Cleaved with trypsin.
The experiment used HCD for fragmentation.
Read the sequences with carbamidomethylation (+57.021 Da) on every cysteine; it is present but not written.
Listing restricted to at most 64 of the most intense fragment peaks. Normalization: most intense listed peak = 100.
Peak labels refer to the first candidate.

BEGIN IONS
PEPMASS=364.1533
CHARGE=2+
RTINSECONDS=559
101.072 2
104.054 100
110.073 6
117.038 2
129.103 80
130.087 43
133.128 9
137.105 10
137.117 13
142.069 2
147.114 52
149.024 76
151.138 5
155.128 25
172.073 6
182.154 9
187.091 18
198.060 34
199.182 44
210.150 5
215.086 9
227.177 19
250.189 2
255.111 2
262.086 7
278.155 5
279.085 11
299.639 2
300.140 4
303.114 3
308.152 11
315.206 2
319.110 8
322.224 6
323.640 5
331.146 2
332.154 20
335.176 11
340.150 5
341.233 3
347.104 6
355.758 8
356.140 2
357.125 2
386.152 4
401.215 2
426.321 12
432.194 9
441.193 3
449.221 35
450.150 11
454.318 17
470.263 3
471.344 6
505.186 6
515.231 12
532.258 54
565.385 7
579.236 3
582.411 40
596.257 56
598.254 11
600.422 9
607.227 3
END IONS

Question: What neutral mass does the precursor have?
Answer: It is 726.292 Da, since (m/z − 1.00728) × 2 gives that value.

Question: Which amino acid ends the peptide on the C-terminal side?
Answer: Lysine (K).

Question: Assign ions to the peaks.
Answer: y1 147.11, y2 278.16, y3 335.18, y4 449.22, y5 596.26, b2 279.09, b4 450.15, y1-H2O 129.10, y1-NH3 130.09, y4-NH3 432.19, y5-CH4SO 532.26, y5-NH3 579.24, b2-CH4SO 215.09, b4-CH4SO 386.15, precursor-CH4SO^2+ 332.15, internal NGM 303.11, internal M(ox)NG 319.11, immonium M 104.05

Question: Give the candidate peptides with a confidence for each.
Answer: MM(ox)NGMK (prob. 95%)